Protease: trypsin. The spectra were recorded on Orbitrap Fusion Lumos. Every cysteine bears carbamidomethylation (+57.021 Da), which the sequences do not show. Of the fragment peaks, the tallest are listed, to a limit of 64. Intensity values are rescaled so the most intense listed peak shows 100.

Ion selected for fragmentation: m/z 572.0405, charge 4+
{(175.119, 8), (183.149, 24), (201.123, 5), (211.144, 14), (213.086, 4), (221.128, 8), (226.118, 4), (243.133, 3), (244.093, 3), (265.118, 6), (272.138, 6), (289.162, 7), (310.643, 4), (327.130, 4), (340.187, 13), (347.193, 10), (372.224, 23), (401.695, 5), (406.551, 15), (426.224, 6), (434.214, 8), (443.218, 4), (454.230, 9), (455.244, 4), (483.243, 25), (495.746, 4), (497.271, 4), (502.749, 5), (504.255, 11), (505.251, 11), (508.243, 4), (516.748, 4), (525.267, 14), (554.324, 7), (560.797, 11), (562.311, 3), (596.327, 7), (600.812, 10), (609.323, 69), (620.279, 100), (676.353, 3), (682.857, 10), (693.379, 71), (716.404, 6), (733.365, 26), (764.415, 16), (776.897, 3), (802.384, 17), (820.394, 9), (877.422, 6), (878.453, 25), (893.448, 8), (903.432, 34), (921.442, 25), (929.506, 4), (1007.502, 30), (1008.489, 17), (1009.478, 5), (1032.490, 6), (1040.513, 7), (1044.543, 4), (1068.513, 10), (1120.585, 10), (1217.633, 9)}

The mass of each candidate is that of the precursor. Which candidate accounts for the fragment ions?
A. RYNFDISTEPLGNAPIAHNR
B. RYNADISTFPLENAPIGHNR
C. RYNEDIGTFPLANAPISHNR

RYNADISTFPLENAPIGHNR, choice B. Matched b and y ions per candidate: 4 for A, 26 for B and 4 for C.

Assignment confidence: confident
Assignments: b5 (620.279), y6 (693.379), y11^2 (609.323), b8-H2O (903.432), y9 (1007.502), b6 (733.365), y4 (483.243), b8 (921.442), y8 (878.453), int PL-CO (183.149), b7-H2O (802.384), y7 (764.415), y11^3 (406.551), int PLENA (525.267), int PL (211.144), int PLE (340.187), b4 (505.251), y10^2 (560.797), y9^2 (504.255), y12^2 (682.857), b9 (1068.513), y10 (1120.585), y6^2 (347.193), y11-NH3^2 (600.812), b7 (820.394), y11 (1217.633), int PLEN (454.230), y1 (175.119), b3 (434.214), b16-NH3^2 (893.448), y5 (596.327), y2 (289.162), a9 (1040.513), y2-NH3 (272.138), y3 (426.224), int IS (201.123), b7-H2O^2 (401.695), b5^2 (310.643), y9-NH3^2 (495.746), int EN (244.093), y6-NH3 (676.353), int LE (243.133), y14^2 (776.897)